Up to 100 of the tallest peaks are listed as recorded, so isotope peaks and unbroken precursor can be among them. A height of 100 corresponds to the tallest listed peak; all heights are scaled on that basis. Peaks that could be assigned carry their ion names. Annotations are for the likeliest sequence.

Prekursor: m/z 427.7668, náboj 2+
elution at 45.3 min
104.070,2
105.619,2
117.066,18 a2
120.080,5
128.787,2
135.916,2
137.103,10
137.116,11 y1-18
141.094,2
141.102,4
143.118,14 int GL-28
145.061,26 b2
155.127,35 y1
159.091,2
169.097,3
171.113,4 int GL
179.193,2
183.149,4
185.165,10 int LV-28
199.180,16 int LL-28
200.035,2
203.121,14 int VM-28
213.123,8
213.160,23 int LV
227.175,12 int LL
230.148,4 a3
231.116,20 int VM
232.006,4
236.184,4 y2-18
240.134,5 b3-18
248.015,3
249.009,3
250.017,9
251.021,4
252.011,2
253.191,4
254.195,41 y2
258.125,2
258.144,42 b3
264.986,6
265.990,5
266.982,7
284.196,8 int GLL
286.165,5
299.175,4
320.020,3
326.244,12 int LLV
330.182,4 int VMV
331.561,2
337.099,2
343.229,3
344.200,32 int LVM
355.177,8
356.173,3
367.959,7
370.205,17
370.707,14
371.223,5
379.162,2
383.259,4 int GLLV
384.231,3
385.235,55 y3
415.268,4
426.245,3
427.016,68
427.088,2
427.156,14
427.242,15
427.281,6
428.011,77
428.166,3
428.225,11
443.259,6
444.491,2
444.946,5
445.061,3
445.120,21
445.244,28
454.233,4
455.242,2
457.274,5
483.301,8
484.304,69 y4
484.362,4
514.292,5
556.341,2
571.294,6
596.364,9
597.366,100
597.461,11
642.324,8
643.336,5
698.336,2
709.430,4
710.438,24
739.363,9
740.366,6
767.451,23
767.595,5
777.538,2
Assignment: SGLLVMVK[Label:13C(6)15N(2)]
Reliability: near certain, 99%
Modified residues: a heavy SILAC label on K8
Theoretical neutral mass: 853.5187 Da
Mass error: +0.5 ppm
Explained intensity: 41%
Measured neutral mass: 853.519 Da
Order not shown by the fragments: S1-G2

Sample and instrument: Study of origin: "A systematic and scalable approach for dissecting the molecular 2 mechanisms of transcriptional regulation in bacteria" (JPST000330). Species of origin: Escherichia coli. Digestion: trypsin. Acquisition details: instrument LTQ Orbitrap Elite, fragmentation HCD.